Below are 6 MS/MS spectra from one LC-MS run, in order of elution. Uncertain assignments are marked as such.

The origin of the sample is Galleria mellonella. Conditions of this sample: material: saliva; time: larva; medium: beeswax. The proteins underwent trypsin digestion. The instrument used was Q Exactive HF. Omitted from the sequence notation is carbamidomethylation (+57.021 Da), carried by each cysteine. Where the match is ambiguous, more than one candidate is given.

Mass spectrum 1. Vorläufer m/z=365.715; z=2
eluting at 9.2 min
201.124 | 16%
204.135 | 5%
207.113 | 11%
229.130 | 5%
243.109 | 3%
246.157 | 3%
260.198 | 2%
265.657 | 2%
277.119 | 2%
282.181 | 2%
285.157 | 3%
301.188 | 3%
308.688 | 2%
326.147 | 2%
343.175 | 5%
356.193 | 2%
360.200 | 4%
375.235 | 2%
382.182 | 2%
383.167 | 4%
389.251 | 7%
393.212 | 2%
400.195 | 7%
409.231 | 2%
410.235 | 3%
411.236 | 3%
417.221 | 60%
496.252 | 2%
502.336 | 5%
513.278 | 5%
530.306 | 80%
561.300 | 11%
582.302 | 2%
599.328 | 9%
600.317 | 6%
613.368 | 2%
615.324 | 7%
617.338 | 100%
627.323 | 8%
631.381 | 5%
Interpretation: no reliable match
Observed mass: 729.415 Da

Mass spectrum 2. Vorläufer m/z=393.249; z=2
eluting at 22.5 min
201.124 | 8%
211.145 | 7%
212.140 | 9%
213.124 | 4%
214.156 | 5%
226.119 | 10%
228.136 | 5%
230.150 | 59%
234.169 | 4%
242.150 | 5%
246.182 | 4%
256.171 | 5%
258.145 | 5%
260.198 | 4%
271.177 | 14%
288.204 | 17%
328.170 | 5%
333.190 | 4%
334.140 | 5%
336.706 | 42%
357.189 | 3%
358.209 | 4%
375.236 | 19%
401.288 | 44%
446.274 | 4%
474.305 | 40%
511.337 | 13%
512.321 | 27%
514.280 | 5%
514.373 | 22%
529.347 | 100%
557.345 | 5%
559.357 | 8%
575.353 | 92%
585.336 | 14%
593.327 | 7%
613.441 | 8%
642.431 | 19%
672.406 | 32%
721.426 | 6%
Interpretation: LPTVSIR
P(correct): 0.90
Modifications: none | Cleavages seen: 5 of 6 | Observed mass: 784.483 Da
Peak identities: 211.145: b2 | 271.177: y2-NH3 | 288.204: y2 | 336.706: y6++ | 358.209: y3-NH3 | 375.236: y3 | 474.305: y4 | 557.345: y5-H2O | 575.353: y5 | 672.406: y6

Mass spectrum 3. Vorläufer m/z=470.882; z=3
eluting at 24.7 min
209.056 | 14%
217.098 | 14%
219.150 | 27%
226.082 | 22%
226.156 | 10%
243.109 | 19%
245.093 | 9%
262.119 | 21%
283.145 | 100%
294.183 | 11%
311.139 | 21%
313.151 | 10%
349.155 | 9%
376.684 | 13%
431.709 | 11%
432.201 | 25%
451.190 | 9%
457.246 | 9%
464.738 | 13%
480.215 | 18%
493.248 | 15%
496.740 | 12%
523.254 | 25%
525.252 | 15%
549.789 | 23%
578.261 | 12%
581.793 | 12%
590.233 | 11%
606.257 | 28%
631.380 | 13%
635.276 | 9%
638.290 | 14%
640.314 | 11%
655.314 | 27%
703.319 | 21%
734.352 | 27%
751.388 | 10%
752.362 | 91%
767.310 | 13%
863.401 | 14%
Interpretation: no peptide assigned
Observed mass: 1409.624 Da

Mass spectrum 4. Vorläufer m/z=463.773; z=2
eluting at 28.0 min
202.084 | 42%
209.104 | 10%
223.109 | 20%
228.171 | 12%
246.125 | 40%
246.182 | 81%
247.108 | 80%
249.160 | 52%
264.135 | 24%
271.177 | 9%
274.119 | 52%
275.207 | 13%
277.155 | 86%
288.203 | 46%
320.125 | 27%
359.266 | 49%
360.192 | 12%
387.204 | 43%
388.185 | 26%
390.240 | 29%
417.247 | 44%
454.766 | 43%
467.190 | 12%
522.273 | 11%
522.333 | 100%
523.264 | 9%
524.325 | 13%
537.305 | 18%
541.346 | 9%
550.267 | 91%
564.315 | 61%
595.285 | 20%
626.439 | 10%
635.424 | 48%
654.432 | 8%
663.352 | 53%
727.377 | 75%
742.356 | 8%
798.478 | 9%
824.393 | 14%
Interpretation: QYIYLVK
P(correct): 0.95
Modifications: none | Cleavages seen: 4 of 6 | Observed mass: 925.531 Da
Peak identities: 228.171: y2-H2O | 246.182: y2 | 249.160: int(YI-CO) | 264.135: a2 | 274.119: b2-H2O | 277.155: int(YI) | 359.266: y3 | 387.204: b3-H2O | 388.185: b3-NH3 | 390.240: int(IYL) | 454.766: precursor-H2O++ | 522.333: y4 | 550.267: b4-H2O | 663.352: b5-H2O | 798.478: y6

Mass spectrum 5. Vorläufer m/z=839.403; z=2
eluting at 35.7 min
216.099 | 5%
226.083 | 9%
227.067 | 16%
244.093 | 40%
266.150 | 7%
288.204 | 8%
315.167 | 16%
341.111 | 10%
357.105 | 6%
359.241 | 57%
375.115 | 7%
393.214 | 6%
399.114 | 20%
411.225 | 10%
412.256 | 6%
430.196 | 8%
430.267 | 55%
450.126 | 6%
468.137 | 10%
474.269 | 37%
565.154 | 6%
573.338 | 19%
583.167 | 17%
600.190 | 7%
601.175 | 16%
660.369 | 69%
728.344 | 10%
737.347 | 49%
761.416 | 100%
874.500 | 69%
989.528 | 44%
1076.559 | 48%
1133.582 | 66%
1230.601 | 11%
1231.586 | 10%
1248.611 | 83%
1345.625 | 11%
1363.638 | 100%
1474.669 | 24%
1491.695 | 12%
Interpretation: unidentified
Observed mass: 1676.791 Da

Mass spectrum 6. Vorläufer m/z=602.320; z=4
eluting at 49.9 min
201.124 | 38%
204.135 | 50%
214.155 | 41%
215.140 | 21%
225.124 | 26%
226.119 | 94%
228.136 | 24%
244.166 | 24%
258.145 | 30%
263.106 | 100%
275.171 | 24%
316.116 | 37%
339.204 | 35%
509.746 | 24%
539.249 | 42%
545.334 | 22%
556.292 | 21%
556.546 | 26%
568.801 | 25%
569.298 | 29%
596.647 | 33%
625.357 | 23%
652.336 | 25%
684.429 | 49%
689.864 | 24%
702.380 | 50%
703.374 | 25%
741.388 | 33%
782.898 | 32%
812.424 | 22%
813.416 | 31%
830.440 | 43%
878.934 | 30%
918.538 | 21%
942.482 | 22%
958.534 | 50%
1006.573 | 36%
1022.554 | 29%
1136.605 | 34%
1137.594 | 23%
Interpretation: LAPQIKSAYDDFVKQAQEVQK
P(correct): 0.90
Modifications: none | Cleavages seen: 6 of 20 | Observed mass: 2405.251 Da
Peak identities: 258.145: y2-NH3 | 275.171: y2 | 339.204: int(PQI) | 556.292: y19++++ | 556.546: y19++++ M+1 | 702.380: y6 | 741.388: y19+++ | 812.424: y7-H2O | 813.416: y7-NH3 | 830.440: y7 | 942.482: y16++ | 958.534: y8